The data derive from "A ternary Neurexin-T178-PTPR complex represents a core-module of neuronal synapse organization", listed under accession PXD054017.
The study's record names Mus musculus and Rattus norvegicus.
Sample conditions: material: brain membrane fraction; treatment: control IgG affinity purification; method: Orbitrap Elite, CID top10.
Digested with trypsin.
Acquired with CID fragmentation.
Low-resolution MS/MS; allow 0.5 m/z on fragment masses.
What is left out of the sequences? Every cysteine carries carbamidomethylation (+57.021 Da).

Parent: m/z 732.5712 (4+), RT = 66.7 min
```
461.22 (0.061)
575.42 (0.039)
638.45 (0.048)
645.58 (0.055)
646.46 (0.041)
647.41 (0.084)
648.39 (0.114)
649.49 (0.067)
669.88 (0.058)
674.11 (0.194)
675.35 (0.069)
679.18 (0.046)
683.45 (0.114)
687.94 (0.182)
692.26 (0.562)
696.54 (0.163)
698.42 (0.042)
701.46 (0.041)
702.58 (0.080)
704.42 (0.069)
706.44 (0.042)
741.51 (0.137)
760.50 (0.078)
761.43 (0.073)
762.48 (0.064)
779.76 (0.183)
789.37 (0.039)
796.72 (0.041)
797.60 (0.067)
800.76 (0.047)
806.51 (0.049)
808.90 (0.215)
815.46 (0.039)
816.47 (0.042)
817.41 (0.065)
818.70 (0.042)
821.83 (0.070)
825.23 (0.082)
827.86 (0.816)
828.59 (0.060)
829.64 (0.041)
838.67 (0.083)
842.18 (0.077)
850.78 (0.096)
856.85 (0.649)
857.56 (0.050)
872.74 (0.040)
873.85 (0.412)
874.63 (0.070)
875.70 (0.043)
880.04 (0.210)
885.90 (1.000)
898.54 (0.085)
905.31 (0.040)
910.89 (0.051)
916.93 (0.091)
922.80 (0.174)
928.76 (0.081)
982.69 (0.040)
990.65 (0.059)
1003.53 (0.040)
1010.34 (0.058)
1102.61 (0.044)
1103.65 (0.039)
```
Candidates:
1. GSQSSGSDSDSHFEQLMVNMLDERDR 0.99
Mass error: +3.4 ppm | Explained intensity: 46% | Bond coverage: 10 of 25 | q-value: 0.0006 | Observed mass: 2926.256 Da
Matched peaks:
y4: 575.42
y14++: 898.54
y16+++: 674.11
y18+++: 741.51
y19+++: 779.76
y20+++: 808.90
y21+++: 827.86
y22+++: 856.85
y23+++: 885.90
y24+++: 928.76
y11++ or b14-NH3++: 696.54
y13++ or b16++: 825.23